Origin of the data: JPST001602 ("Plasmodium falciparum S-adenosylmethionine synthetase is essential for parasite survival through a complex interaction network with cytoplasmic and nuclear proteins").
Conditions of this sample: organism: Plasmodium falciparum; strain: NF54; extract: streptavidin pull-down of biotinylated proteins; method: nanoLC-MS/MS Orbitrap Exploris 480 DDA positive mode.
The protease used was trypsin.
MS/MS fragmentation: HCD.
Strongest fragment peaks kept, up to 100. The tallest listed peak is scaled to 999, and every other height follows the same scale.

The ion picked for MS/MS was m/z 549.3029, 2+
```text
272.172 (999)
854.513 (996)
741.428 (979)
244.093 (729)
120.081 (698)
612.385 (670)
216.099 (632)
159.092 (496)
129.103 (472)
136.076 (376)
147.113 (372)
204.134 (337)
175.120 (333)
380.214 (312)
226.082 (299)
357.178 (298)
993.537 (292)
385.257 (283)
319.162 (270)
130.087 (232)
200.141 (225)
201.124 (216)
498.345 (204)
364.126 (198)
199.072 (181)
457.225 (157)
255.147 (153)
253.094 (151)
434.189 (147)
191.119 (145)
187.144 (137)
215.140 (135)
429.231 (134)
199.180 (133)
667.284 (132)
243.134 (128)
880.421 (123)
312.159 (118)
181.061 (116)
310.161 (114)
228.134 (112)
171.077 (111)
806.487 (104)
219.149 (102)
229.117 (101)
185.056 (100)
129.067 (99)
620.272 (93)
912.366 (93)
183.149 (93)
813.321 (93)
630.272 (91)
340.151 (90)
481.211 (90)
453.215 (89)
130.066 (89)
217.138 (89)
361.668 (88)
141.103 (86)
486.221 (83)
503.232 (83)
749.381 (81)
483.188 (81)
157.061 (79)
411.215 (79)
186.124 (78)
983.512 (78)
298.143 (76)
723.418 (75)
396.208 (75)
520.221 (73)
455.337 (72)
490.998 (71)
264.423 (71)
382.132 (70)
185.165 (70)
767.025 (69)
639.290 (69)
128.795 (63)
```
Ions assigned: 175.120 -> y1, 272.172 -> y2, 385.257 -> y3, 498.345 -> y4, 612.385 -> y5, 741.428 -> y6, 854.513 -> y7, 244.093 -> b2, 357.178 -> b3, 486.221 -> b4, 255.147 -> y2-NH3, 723.418 -> y6-H2O, 226.082 -> b2-H2O, 340.151 -> b3-NH3, 216.099 -> a2, 200.141 -> int(NL-CO), 215.140 -> int(EL-CO), 228.134 -> int(NL), 243.134 -> int(EL)
Matches:
1) NELENLIPR: 99%
Theoretical neutral mass: 1096.5877 Da
Error: +3.3 ppm
Backbone bonds with an ion: 7 of 8
Observed mass: 1096.591 Da
Stretches of unproven order: N1-E2